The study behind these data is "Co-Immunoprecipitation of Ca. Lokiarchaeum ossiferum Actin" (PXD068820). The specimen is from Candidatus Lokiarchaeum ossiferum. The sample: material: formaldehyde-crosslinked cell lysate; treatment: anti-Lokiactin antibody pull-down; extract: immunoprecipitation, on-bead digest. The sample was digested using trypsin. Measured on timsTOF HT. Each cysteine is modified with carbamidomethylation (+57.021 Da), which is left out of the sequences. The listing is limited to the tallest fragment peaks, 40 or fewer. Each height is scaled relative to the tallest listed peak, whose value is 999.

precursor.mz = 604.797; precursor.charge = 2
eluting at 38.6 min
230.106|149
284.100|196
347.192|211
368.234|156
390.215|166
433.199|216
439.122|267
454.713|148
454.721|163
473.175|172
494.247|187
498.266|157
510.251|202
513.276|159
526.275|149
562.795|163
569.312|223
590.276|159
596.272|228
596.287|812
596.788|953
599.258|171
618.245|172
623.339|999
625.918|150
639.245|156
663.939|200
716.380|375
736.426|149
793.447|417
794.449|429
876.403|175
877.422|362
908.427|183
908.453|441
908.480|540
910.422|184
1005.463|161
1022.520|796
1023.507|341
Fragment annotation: 347.19: y3 +AEK, 510.25: y4 +Y, 623.34: y5 +I, 736.43: y6 +I, 793.45: y7 +G, 908.48: y8 +D, 1022.52: y9 +N, 473.18: b4, 284.10: b2-NH3, 596.29: precursor-NH3++, 596.79: precursor-NH3++ 13C, 794.45: y7 13C
ID: WNDGIIYAEK
Confidence: near certain
Intensity explained: 50%
Bonds covered: 7 of 9
Protein's organism: Candidatus Lokiarchaeum
Measured neutral mass: 1207.579 Da
Residues whose order the peaks leave open: A8-K10